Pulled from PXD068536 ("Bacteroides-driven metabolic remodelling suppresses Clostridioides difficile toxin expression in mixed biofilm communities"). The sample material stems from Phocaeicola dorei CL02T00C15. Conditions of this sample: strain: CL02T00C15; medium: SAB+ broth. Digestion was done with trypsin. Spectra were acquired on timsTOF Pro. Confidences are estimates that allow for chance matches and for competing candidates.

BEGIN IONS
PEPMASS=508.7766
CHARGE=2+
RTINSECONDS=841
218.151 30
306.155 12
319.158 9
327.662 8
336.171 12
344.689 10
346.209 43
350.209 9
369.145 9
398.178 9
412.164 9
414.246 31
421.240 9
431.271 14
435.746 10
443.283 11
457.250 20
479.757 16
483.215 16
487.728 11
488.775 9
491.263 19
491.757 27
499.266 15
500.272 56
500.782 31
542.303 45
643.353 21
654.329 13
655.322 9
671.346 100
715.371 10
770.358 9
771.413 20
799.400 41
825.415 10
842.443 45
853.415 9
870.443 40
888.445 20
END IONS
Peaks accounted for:
mz,ion
218.151,y2
346.209,y3
414.246,b4
542.303,b5
671.346,b6
799.400,b7
870.443,b8
842.443,y8-H2O
327.662,b6-NH3++
853.415,b8-NH3
643.353,a6
771.413,a7
Best match: RGVTQEQAK, almost certain
Share of listed intensity explained: 51%